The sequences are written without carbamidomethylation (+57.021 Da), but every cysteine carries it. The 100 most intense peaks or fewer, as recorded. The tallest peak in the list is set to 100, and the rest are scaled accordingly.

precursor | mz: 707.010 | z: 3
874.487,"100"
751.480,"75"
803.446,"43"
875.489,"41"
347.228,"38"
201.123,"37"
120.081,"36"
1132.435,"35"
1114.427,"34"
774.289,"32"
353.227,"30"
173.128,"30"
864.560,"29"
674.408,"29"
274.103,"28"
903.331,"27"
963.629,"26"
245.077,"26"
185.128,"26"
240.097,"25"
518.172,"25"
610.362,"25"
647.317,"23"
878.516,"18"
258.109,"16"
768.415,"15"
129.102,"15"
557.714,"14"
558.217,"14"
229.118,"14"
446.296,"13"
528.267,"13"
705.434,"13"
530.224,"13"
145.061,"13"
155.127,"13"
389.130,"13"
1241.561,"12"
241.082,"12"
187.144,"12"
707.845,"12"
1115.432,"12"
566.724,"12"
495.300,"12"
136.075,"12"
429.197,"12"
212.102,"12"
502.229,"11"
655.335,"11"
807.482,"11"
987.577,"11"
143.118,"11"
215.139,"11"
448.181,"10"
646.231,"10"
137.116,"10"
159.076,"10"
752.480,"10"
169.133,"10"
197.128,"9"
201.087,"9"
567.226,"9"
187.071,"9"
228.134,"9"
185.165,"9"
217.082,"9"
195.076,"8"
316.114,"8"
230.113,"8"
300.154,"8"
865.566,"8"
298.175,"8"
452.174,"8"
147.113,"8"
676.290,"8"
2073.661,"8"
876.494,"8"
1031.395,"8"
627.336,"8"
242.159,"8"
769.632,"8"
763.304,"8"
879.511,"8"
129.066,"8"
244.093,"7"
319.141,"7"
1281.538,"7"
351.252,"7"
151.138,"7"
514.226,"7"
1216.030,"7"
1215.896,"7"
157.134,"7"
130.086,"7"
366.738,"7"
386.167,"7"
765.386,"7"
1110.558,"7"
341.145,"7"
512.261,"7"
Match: SGEDEQQEQTIAEDLVVTK [90%]
Modified residues: none | Cleavages seen: 15 of 18 | Protein match: Proliferation-associated protein 2G4 (PA2G4, Q9UQ80) | Position in protein: 2-20 | Taxon: Homo sapiens | Precursor neutral mass: 2118.008 Da | Stretches of unproven order: S1-G2, D14-L15, V17-T18
Ion assignments: {"874.487": "y8", "803.446": "y7", "875.489": "y8+i", "347.228": "y3", "1132.435": "b10", "1114.427": "b10-18", "774.289": "b7", "674.408": "y6", "274.103": "b3", "903.331": "b8", "518.172": "b5", "129.102": "y1-18", "446.296": "y4", "145.061": "b2", "389.130": "b4", "1115.432": "b10-18+i", "429.197": "int IAED", "987.577": "y9", "215.139": "y4-17^2", "646.231": "b6", "316.114": "int AED", "147.113": "y1", "876.494": "y8+2i", "1031.395": "b9", "514.226": "int QQEQ", "130.086": "y1-17", "386.167": "int EQQ"}

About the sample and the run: Taxonomy: Homo sapiens. The sample: material: cells; time: 32 h chase. Enzyme: trypsin. Precursor fragmentation: HCD.